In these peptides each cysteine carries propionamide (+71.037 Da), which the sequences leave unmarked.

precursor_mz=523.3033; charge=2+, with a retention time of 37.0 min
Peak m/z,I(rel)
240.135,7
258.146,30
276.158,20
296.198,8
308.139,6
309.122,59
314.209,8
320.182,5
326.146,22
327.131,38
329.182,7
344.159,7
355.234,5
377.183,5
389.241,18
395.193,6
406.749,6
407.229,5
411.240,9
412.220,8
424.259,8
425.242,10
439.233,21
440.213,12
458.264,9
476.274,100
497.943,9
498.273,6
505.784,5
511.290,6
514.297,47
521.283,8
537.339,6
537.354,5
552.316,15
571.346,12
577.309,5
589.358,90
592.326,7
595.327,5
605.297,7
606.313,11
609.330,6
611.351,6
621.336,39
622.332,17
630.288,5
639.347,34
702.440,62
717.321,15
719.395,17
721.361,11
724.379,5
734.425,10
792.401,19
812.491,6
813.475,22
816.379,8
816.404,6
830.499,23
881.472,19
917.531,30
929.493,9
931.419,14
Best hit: QSQLLSLEK
Confidence: toss-up, 50%
Other candidates: QSQLLSIEK, toss-up, 50%
The sequence fits with Ile and with Leu.
Fragment assignments (best match):
y4	476.274
y5	589.358
y6	702.440
parent-H2O^2	514.297
b3-NH3	327.131
b6-H2O	639.347
y8	917.531
y2-H2O	258.146
y7	830.499
b3-H2O	326.146
y7-NH3	813.475
b4-H2O	439.233
y2	276.158
b8-H2O	881.472
y3	389.241
b5-H2O	552.316
y5-H2O	571.346
b4-NH3	440.213
y4-H2O	458.264
internal LLS-H2O	296.198
internal LLS	314.209
internal SQL	329.182
b3	344.159
y7-H2O	812.491
y7-H2O^2	406.749
internal QLL	355.234

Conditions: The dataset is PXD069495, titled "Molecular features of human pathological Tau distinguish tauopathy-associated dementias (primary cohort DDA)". Taxonomy: Homo sapiens. Digestion was done with trypsin. What were the spectra measured on? timsTOF Pro.